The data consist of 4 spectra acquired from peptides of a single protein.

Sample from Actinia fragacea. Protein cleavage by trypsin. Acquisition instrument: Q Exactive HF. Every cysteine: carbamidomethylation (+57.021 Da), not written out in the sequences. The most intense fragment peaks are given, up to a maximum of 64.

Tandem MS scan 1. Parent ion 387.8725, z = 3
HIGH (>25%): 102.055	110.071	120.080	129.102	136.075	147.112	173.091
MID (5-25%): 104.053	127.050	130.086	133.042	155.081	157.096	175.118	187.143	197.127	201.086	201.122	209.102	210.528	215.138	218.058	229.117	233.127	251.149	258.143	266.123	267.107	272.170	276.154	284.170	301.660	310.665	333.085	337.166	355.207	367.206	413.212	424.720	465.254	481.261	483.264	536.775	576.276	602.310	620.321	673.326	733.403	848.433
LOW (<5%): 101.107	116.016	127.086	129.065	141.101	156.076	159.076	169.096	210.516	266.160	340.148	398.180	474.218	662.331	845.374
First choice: AEIDIHQAHK
Confidence in the match: very strong, 99%
Peaks accounted for: 101.107 imm. K | 102.055 imm. E | 110.071 imm. H | 129.102 y1-H2O | 130.086 y1-NH3 | 147.112 y1 | 173.091 a2 | 201.086 b2 | 266.160 y2-H2O | 284.170 y2 | 310.665 y5++ | 355.207 y3 | 367.206 y6++ | 424.720 y7++ | 465.254 y4-H2O | 474.218 HQAH internal | 481.261 y8++ | 483.264 y4 | 536.775 y9-H2O++ | 620.321 y5 | 733.403 y6 | 848.433 y7

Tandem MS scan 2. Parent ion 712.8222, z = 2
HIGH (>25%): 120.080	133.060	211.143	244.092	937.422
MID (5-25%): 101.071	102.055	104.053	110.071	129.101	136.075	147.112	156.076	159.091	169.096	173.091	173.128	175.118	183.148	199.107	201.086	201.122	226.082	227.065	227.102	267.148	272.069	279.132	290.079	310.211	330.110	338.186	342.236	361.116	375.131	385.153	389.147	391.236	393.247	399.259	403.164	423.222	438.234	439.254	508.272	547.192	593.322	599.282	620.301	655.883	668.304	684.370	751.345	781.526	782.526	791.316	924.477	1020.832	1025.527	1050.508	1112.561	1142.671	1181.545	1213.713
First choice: DQMLWMNDMLK
Confidence in the match: very strong, 99%
Peaks accounted for: 101.071 imm. Q | 104.053 imm. M | 129.101 y1-H2O | 147.112 y1 | 159.091 imm. W | 226.082 b2-H2O | 227.065 b2-NH3 | 244.092 b2 | 361.116 MND internal | 375.131 b3 | 391.236 y3 | 547.192 WMND internal | 620.301 y5 | 751.345 y6 | 937.422 y7 | 1050.508 y8 | 1181.545 y9

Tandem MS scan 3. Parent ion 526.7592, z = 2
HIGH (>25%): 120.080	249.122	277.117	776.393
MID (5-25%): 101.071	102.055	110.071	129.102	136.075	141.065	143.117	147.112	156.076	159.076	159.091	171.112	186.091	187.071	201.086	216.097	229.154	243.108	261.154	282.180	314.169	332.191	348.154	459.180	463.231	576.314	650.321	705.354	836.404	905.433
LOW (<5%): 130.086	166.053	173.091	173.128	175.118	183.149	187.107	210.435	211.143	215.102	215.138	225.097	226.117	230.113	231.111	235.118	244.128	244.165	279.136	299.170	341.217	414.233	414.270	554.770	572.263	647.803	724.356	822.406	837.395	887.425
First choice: FEAELMANK
Confidence in the match: very strong, 99%
Peaks accounted for: 102.055 imm. E | 120.080 imm. F | 129.102 y1-H2O | 130.086 y1-NH3 | 147.112 y1 | 173.091 EA-CO internal | 201.086 EA internal | 244.128 y2-NH3 | 249.122 a2 | 261.154 y2 | 277.117 b2 | 314.169 AEL internal | 332.191 y3 | 348.154 b3 | 459.180 b4-H2O | 463.231 y4 | 572.263 b5-H2O | 576.314 y5 | 705.354 y6 | 776.393 y7 | 887.425 y8-H2O | 905.433 y8

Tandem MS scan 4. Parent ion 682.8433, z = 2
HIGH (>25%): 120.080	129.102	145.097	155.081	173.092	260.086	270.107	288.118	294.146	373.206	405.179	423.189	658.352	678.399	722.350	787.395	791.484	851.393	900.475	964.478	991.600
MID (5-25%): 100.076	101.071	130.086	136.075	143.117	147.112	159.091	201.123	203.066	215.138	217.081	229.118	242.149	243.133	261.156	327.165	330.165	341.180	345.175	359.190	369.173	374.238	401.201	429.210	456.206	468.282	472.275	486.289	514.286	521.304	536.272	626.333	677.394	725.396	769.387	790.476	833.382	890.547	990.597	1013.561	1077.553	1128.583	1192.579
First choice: ATDLLEWIEM(ox)K
Confidence in the match: very strong, 99%
Peaks accounted for: 129.102 y1-H2O | 130.086 y1-NH3 | 145.097 a2 | 147.112 y1 | 155.081 b2-H2O | 159.091 imm. W | 173.092 b2 | 201.123 DL-CO internal | 215.138 LE-CO internal | 217.081 TD internal | 229.118 DL internal | 243.133 LE internal | 270.107 b3-H2O | 288.118 b3 | 294.146 y2 | 330.165 TDL internal | 359.190 y3-CH4SO | 373.206 a4 | 401.201 b4 | 405.179 y3-H2O | 423.189 y3 | 429.210 LEW internal | 472.275 y4-CH4SO | 486.289 a5 | 514.286 b5 | 536.272 y4 | 658.352 y5-CH4SO | 722.350 y5 | 787.395 y6-CH4SO | 833.382 y6-H2O | 851.393 y6 | 900.475 y7-CH4SO | 964.478 y7 | 1013.561 y8-CH4SO | 1077.553 y8 | 1128.583 y9-CH4SO | 1192.579 y9

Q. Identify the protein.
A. Spectrin beta chain (LOC116290061, A0A6P8HCV3, Actinia tenebrosa).